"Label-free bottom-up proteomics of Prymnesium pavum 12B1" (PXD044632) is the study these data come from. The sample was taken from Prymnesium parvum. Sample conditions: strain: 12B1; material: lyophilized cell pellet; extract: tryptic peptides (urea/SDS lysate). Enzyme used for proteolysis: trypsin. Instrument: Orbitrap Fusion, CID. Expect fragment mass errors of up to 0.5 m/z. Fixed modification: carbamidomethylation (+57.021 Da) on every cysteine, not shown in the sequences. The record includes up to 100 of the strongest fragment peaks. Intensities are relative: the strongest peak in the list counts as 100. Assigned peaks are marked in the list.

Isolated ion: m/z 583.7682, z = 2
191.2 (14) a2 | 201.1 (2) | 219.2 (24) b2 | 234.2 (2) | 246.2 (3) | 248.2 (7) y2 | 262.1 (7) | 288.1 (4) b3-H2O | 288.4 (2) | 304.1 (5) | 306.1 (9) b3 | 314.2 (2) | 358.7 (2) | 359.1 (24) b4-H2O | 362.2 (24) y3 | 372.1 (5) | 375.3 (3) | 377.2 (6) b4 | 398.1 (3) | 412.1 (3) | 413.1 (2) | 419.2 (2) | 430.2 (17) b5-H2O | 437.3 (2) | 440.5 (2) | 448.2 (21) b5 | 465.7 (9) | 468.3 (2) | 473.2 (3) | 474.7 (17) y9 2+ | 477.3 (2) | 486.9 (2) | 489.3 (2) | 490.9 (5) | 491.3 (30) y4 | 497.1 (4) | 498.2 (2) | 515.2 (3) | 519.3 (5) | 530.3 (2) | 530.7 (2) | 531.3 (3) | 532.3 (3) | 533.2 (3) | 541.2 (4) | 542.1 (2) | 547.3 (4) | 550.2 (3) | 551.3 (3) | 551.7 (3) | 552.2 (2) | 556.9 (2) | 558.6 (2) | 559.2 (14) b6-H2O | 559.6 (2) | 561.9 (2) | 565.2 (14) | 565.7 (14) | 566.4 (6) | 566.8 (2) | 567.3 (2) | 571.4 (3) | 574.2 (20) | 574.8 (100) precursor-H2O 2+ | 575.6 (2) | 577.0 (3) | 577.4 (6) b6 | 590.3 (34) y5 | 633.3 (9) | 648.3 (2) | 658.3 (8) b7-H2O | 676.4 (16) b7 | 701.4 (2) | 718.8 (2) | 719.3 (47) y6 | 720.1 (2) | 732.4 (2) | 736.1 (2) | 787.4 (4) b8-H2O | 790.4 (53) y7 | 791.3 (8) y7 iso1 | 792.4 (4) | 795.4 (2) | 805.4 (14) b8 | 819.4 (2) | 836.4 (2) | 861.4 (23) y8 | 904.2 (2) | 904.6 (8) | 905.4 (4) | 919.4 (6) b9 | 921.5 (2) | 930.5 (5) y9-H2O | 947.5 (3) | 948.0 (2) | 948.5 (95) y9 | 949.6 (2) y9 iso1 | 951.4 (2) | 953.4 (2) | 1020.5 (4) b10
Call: SMSAAEVENTK
Confidence: 0.99
Elemental formula: C46H79N13O20S
Species: Prymnesium parvum